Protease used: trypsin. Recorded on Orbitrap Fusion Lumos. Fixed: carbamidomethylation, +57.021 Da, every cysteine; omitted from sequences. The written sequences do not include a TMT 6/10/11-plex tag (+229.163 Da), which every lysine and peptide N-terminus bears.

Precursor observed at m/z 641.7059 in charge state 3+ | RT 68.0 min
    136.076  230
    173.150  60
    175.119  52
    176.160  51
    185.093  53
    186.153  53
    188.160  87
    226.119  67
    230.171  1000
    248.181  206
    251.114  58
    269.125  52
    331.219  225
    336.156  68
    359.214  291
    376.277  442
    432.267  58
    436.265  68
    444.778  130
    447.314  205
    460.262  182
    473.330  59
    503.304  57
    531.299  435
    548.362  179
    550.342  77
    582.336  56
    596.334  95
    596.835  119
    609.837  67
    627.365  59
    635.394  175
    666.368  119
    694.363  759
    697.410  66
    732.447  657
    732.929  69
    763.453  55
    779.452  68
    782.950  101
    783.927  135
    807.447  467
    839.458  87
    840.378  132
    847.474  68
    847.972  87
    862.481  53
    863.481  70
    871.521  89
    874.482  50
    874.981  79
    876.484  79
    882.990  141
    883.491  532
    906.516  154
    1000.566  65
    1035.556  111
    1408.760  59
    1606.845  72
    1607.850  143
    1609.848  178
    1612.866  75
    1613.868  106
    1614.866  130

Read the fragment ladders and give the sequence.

The 3+ precursor ion, m/z 641.7059, has neutral mass 1922.096 Da.

The y ions, taken from the C-terminus, build up from water plus a proton (19.018):
y1 376.277: +357.259 = K(+229.16)
y2 447.314: +71.037 = A
y3 548.362: +101.048 = T
y4 635.394: +87.032 = S
y5 732.447: +97.053 = P
Delta mass, final y ion to intact peptide (MH+): 1190.66 = residues left unassigned

Start at 1.007 (a proton) and follow the b series from the N-terminus:
b1 359.214: +358.207 = E with the terminal +229.16
b2 460.262: +101.048 = T
b3 531.299: +71.037 = A
b4 694.363: +163.064 = Y
b5 807.447: +113.084 = L/I
b6 906.516: +99.069 = V
b7 1035.556: +129.040 = E

Joining the ladders at b 1035.556 and y 732.447: 156.11 = R

Peptide: ETAYIVERPSTAK | calculated mass: 1922.088 Da. The steps do not tell L from I, so the letters chosen there are not shown by the ladders.

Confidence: very strong
Assigned peaks:
Imm-Y 136.076
PS internal 185.093
tag ion 230.171
a1 331.219
TAY internal 336.156
b1 359.214
y1 376.277
a2 432.267
y6-17^2 436.265
y6^2 444.778
y2 447.314
b2 460.262
a3 503.304
b3 531.299
y3 548.362
b8^2 596.334
b8^2+i 596.835
y4 635.394
a4 666.368
b4 694.363
y5 732.447
a5 779.452
y12^2 782.950
b5 807.447
y6-17 871.521
b6 906.516
y7-17 1000.566
b7 1035.556